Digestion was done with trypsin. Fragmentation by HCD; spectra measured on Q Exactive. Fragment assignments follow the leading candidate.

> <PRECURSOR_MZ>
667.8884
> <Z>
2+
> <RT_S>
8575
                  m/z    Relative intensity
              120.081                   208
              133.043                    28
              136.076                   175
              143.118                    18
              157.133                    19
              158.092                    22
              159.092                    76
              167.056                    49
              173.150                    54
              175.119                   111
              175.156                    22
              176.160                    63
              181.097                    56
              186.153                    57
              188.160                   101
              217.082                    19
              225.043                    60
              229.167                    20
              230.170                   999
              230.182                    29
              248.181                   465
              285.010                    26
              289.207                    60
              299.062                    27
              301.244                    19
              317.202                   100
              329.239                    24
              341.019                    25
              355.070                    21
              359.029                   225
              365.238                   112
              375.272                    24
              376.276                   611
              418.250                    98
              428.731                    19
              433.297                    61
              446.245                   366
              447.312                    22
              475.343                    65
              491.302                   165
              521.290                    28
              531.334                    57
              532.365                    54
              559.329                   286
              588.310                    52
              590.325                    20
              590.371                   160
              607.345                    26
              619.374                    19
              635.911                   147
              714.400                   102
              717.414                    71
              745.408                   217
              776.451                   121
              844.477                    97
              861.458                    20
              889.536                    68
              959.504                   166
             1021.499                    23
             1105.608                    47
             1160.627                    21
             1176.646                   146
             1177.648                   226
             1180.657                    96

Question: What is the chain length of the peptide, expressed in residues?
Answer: 7 residues long.

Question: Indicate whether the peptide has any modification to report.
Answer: Yes, specifically a TMT 6/10/11-plex tag on the N-terminus and a TMT 6/10/11-plex tag on K7.

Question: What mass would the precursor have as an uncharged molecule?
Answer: 1333.762 Da [(m/z − 1.00728) × 2].

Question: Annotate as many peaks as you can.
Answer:
m/z 230.170: whole tag
m/z 376.276: y1
m/z 446.245: b2
m/z 559.329: b3
m/z 745.408: b4
m/z 959.504: b6
m/z 491.302: y2
m/z 590.371: y3
m/z 776.451: y4
m/z 317.202: b1
m/z 418.250: a2
m/z 844.477: b5
m/z 159.092: imm(W)
m/z 717.414: a4
m/z 889.536: y5
m/z 289.207: a1
m/z 531.334: a3

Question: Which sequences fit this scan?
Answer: [TMT6plex]-SELWVDK[TMT6plex]
Probability: 0.99
Lower-ranked matches: none in contention

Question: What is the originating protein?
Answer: Inositol 1,4,5-trisphosphate-gated calcium channel ITPR3 (ITPR3, Q14573), residues 1124 to 1130.

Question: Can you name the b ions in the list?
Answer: b1, b2, b3, b4, b5 and b6.